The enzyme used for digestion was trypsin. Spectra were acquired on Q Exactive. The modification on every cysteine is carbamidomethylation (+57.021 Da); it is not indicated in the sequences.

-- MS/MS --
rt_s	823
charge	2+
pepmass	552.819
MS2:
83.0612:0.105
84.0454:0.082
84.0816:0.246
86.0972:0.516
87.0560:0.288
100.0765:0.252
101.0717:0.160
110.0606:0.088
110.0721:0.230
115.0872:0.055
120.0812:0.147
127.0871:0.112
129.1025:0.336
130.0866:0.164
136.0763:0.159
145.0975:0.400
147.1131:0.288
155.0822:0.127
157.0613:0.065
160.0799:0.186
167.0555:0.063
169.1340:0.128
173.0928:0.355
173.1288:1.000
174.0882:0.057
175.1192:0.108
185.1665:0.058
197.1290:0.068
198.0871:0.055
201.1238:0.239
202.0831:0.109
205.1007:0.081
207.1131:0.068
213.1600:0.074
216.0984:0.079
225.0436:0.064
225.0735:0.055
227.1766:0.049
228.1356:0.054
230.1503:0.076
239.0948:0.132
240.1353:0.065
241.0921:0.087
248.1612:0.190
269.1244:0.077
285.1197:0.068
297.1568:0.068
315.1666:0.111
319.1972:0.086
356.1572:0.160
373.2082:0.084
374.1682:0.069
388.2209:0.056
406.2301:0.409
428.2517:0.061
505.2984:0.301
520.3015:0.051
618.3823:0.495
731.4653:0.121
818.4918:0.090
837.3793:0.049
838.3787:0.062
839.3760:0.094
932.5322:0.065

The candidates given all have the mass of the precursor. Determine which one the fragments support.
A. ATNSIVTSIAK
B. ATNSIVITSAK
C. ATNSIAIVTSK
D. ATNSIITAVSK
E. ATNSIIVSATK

E, which is ATNSIIVSATK. Matched b and y ions by option: 7 for A, 8 for B, 7 for C, 8 for D and 11 for E.

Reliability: 99%
Annotation:
y1	147.1131
y2	248.1612
y3	319.1972
y4	406.2301
y5	505.2984
y6	618.3823
y7	731.4653
y8	818.4918
y9	932.5322
b2	173.0928
b4	374.1682
y1-18	129.1025
y1-17	130.0866
y2-18	230.1503
y4-18	388.2209
b2-18	155.0822
b3-18	269.1244
b4-18	356.1572
a2	145.0975
internal SI-28	173.1288
internal NS-28	174.0882
internal IV-28	185.1665
internal TN-18	198.0871
internal SI	201.1238
internal NS	202.0831
internal IV	213.1600
internal TN	216.0984
internal II	227.1766
internal NSI-18	297.1568
internal NSI	315.1666
internal NSII	428.2517
Imm-K-17	84.0816
Imm-L/I	86.0972
Imm-N	87.0560